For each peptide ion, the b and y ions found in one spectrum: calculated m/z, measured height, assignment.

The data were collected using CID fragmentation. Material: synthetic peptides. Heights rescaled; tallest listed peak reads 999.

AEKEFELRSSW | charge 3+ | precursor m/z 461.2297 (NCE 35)
165.095 2 b3 2+
201.087 144 b2
205.097 330 y1
229.616 10 b4 2+
268.135 6 y4 2+
292.129 65 y2
303.150 52 b5 2+
324.677 140 y5 2+
329.182 21 b3
367.671 380 b6 2+
379.161 65 y3
389.198 39 y6 2+
424.213 129 b7 2+
458.225 1 b4
502.264 217 b8 2+
527.254 10 y8 2+
535.262 300 y4
545.780 140 b9 2+
589.296 999 b10 2+
591.301 560 y9 2+
605.293 87 b5
648.346 480 y5
655.822 123 y10 2+
734.336 143 b6
777.389 39 y6
847.420 2 b7
924.457 4 y7
1003.521 1 b8
1053.500 5 y8
1090.553 1 b9

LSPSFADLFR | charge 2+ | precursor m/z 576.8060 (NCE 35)
175.119 1 y1
201.123 12 b2
322.187 7 y2
384.706 1 y6 2+
385.208 4 b4
428.222 1 y7 2+
435.271 7 y3
476.748 999 y8 2+
520.264 18 y9 2+
532.277 9 b5
550.298 12 y4
603.314 5 b6
621.336 23 y5
718.341 2 b7
768.404 12 y6
831.425 5 b8
855.436 6 y7
952.489 64 y8
978.493 3 b9
1039.521 3 y9

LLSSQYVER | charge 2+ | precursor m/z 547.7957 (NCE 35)
175.119 21 y1
227.175 206 b2
283.650 1 y4 2+
304.162 64 y2
314.207 44 b3
347.680 7 y5 2+
391.196 2 y6 2+
401.239 7 b4
403.230 61 y3
434.712 65 y7 2+
491.254 42 y8 2+
566.293 139 y4
692.361 24 b6
694.352 69 y5
781.384 120 y6
791.430 31 b7
868.416 999 y7
920.472 26 b8
981.500 23 y8

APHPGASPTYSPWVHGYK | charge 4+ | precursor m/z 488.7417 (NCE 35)
147.113 4 y1
168.757 1 y4 3+
169.097 12 b2
184.102 2 y3 2+
202.108 2 b4 2+
230.619 3 b5 2+
252.632 17 y4 2+
266.137 6 b6 2+
296.157 62 y7 3+
302.166 7 y5 2+
306.156 62 b3
309.653 151 b7 2+
310.176 151 y2
325.168 6 y8 3+
358.180 34 b8 2+
367.198 27 y3
379.522 30 y9 3+
395.206 37 y6 2+
403.209 14 b4
408.704 63 b9 2+
413.205 10 y10 3+
443.732 999 y7 2+
445.556 692 y11 3+
460.230 38 b5
474.566 74 y12 3+
498.245 20 y13 3+
504.257 35 y4
517.253 7 y14 3+
529.256 13 b15 3+
531.267 64 b6
533.751 330 b11 2+
548.264 14 b16 3+
549.604 51 y15 3+
568.780 139 y9 2+
582.278 12 b12 2+
595.290 20 y16 3+
602.618 33 b17 3+
603.325 65 y5
618.299 193 b7
619.304 150 y10 2+
627.641 90 y17 3+
667.830 327 y11 2+
711.346 18 y12 2+
715.352 11 b8
724.852 3 b14 2+
746.865 4 y13 2+
775.375 1 y14 2+
789.404 21 y6
793.381 2 b15 2+
816.400 19 b9
823.902 15 y15 2+
886.457 27 y7
892.431 1 y16 2+
903.423 2 b17 2+
973.489 2 y8
979.463 2 b10
1066.495 1 b11
1136.552 1 y9

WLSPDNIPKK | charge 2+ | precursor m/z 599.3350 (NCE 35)
275.208 10 y2
300.171 220 b2
300.197 220 y5 2+
357.711 8 y6 2+
372.261 179 y3
387.203 212 b3
406.237 13 y7 2+
449.753 240 y8 2+
484.255 8 b4
485.345 19 y4
506.295 37 y9 2+
526.282 16 b9 2+
599.282 1 b5
599.388 1 y5
713.325 10 b6
714.414 23 y6
811.467 428 y7
826.409 90 b7
898.499 999 y8
923.462 5 b8
1011.583 47 y9
1051.557 41 b9

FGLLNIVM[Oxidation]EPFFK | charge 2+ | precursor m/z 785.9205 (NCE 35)
294.181 38 y2
318.181 132 b3
431.265 67 b4
441.250 19 y3
457.228 3 y7 2+
513.770 2 y8 2+
538.302 440 y4
545.308 57 b5
570.792 10 y9 2+
627.334 97 y10 2+
658.392 208 b6
667.345 172 y5
683.876 56 y11 2+
712.386 42 y12 2+
757.461 86 b7
814.380 408 y6
904.496 80 b8
913.449 999 y7
1026.533 287 y8
1033.539 229 b9
1130.591 8 b10
1140.576 594 y9
1253.660 93 y10
1277.660 38 b11
1366.744 2 y11
1423.765 1 y12
1424.728 104 b12

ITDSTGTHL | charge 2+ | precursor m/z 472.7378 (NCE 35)
132.102 1 y1
215.139 356 b2
269.161 21 y2
308.158 1 y6 2+
330.166 60 b3
365.672 5 y7 2+
370.208 20 y3
407.190 104 b8 2+
416.196 57 y8 2+
417.198 59 b4
427.230 182 y4
518.246 39 b5
528.278 106 y5
575.267 7 b6
615.310 164 y6
676.315 6 b7
730.337 999 y7
813.374 44 b8
831.384 219 y8

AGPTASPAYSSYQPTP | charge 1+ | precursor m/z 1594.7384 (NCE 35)
485.235 9 b6
582.288 6 b7
605.293 6 y5
653.325 19 b8
692.325 13 y6
779.357 59 y7
816.389 98 b9
903.421 62 b10
942.420 39 y8
990.453 49 b11
1013.457 11 y9
1110.510 215 y10
1153.516 232 b12
1197.542 80 y11
1268.579 11 y12
1281.575 999 b13
1369.627 2 y13
1378.627 26 b14
1466.680 176 y14
1479.675 622 b15
1523.701 23 y15

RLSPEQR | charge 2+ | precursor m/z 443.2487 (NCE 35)
175.119 118 y1
265.140 7 y4 2+
270.192 36 b2
292.164 21 b5 2+
303.178 962 y2
308.656 15 y5 2+
356.193 26 b6 2+
357.224 116 b3
432.220 41 y3
454.277 22 b4
529.273 62 y4
583.320 999 b5
616.305 67 y5
711.378 170 b6
729.389 135 y6

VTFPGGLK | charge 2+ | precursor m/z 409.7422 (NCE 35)
147.113 3 y1
201.123 334 b2
236.150 2 y5 2+
260.197 1 y2
309.684 79 y6 2+
317.218 1 y3
348.192 9 b3
360.208 14 y7 2+
374.240 10 y4
445.245 2 b4
471.293 221 y5
502.266 1 b5
559.287 1 b6
618.361 999 y6
672.372 6 b7
719.409 134 y7

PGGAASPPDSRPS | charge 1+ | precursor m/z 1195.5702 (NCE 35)
354.177 2 b5
359.204 20 y3
441.209 10 b6
446.236 999 y4
538.262 8 b7
561.263 18 y5
635.315 5 b8
658.315 18 y6
750.342 52 b9
755.368 204 y7
837.374 16 b10
842.400 73 y8
913.437 20 y9
984.474 28 y10
993.475 288 b11
1041.496 130 y11
1090.528 52 b12
1098.517 40 y12